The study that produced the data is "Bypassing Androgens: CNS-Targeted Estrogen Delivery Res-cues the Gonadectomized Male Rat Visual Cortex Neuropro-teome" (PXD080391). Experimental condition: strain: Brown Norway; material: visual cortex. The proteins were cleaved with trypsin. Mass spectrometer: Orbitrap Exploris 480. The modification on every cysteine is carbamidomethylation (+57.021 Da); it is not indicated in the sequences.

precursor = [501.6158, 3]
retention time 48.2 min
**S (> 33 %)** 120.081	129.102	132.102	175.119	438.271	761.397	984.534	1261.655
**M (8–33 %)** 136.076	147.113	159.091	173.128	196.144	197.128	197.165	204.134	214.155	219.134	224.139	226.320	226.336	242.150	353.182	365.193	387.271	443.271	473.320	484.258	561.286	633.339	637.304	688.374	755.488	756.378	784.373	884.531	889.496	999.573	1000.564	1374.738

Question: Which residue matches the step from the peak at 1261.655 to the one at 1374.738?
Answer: The difference is 113.083, which corresponds to leucine or isoleucine (L/I), residue mass 113.084.

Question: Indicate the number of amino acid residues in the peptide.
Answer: The peptide is 12 residues long.

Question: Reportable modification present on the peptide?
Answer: No, none to report.

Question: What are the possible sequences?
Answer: KLFDDEPTIIRR 0.99

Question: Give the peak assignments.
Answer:
120.08 → immonium F
175.12 → y1
755.49 → y6
884.53 → y7
1261.66 → y10
1374.74 → y11

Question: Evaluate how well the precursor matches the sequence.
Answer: Against the calculated m/z of 501.6157, the error is +0.2 ppm.

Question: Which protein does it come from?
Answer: UMP-CMP kinase 2, mitochondrial (Cmpk2, D3ZC63), residues 293 to 304.